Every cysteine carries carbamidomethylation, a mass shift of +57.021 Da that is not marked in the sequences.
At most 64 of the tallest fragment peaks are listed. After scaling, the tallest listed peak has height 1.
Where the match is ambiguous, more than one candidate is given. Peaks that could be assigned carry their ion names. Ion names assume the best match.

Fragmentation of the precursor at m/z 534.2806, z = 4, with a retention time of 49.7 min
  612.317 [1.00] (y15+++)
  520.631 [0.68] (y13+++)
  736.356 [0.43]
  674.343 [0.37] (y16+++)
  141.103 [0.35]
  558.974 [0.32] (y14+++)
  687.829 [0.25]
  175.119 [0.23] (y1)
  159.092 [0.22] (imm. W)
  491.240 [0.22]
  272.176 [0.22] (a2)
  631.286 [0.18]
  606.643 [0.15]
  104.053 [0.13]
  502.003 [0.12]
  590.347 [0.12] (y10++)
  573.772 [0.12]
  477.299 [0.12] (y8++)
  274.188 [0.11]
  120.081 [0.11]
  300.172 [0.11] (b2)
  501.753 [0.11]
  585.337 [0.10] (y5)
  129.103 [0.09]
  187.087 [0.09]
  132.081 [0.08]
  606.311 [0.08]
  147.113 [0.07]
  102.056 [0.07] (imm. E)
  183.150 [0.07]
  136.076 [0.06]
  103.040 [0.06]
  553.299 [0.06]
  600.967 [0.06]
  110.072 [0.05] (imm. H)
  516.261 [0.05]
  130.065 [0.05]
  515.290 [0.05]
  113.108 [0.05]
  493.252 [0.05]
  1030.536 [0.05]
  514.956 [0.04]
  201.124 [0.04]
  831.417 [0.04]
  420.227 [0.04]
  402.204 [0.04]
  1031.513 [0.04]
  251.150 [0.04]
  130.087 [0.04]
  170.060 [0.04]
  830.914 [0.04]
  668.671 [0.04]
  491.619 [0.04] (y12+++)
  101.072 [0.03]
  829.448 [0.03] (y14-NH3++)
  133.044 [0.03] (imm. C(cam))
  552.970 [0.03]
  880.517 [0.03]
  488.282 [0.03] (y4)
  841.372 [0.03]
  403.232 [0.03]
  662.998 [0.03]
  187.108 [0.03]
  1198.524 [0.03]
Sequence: LWCN(+0.98)SHRPELVRPALER
Confidence: very high, 98%
Elemental formula: C93H148N30O26S
Monoisotopic mass: 2133.0902 Da
Intensity explained: 48%
Cleavages seen: 10 of 16

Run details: Derived from Homo sapiens. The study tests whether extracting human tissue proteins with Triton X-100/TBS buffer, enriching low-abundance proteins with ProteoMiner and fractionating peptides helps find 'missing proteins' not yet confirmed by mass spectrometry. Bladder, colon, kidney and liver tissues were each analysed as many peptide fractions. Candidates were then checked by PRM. Experimental condition: material: bladder tissue; method: LC-MS/MS, Q Exactive HF. The sample was digested using trypsin. Fragmentation used: HCD.